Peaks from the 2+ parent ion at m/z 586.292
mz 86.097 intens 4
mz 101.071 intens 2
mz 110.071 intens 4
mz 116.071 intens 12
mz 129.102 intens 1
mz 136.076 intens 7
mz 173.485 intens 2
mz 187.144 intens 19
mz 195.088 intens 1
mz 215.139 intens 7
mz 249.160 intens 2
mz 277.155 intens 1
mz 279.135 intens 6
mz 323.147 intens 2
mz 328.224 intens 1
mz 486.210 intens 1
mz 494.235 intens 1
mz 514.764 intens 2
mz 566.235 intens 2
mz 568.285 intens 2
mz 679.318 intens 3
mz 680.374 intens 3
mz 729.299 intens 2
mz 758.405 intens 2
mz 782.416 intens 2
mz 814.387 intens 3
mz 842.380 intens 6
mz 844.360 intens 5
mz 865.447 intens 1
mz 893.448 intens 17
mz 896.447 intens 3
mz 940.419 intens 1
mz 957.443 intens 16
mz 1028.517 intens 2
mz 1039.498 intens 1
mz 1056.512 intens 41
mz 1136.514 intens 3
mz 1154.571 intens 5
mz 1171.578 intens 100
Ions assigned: 86.097 -> imm L/I, 101.071 -> imm Q, 110.071 -> imm H, 116.071 -> y1, 136.076 -> imm Y, 187.144 -> a2, 195.088 -> internal HG, 215.139 -> b2, 279.135 -> y2, 323.147 -> internal QHG, 328.224 -> b3, 486.210 -> internal HGQY, 494.235 -> internal LDQH, 844.360 -> y7, 893.448 -> b8, 940.419 -> y8-NH3, 957.443 -> y8, 1028.517 -> a9, 1056.512 -> b9, 1171.578 -> precursor
Suggested sequence: TLLDQHGQYP
Conf.: probable
Modified residues: none
Taxon: Homo sapiens

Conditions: The sample comes from Homo sapiens. Sample conditions: run type: fraction series; strain: SK-N-MC expressing HLA-A*02:01; material: cells; health: Ewing sarcoma; treatment: untreated; extract: HLA class I peptides (bb7.2 immunoprecipitation); fraction: 7. These are peptides measured without any protease digest. Data were collected on Orbitrap Fusion.